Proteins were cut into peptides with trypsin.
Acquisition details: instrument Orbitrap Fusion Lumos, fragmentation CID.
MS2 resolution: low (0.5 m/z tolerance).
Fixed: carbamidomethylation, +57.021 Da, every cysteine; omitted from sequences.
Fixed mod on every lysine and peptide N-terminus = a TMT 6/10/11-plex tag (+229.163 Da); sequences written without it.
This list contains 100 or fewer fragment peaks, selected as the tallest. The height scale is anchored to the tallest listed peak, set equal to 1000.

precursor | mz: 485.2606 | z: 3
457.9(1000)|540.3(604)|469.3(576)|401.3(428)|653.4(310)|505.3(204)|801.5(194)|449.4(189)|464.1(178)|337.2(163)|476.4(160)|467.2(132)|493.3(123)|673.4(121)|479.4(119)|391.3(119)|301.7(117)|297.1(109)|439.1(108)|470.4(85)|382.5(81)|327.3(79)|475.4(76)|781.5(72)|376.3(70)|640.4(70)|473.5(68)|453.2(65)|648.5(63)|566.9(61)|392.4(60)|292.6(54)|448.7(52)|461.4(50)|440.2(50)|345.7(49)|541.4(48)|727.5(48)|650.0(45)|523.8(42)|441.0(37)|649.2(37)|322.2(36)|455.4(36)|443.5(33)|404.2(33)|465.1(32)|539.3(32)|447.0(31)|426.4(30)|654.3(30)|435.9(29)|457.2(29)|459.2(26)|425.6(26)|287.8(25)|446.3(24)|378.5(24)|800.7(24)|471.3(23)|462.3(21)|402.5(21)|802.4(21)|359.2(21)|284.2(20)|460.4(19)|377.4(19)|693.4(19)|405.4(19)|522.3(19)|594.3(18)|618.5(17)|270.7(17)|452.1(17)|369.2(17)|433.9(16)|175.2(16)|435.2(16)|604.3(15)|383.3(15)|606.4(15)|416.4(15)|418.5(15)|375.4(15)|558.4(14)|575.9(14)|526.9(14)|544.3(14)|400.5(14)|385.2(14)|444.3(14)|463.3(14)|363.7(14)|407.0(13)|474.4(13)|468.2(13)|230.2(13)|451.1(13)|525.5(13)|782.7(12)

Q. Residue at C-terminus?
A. Arginine (R)

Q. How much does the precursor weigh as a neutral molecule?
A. It comes to 1452.760 Da, via (m/z − 1.00728) × 3.

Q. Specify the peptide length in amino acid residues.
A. Its length is 11 residues.

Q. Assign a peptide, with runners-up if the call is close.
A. SSTPAQLAFM[+15.9949]R, high, 99%

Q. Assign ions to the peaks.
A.
- y2, 322.2
- y3, 469.3
- y4, 540.3
- y5, 653.4
- y5²⁺, 327.3
- y6, 781.5
- y6²⁺, 391.3
- y8²⁺, 475.4
- b2, 404.2
- b3, 505.3
- b4²⁺, 301.7
- b5, 673.4
- b5²⁺, 337.2
- b6, 801.5
- b6²⁺, 401.3
- b7²⁺, 457.9
- b8²⁺, 493.3
- a2, 376.3
- p-H2O³⁺, 479.4
- y3 isotope, 470.4
- y4 isotope, 541.4
- y5 isotope, 654.3
- y6 isotope, 782.7
- b6 isotope, 802.4

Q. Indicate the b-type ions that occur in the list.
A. b2, b3, b4, b5, b6, b7 and b8.

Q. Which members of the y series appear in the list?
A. y2, y3, y4, y5, y6 and y8.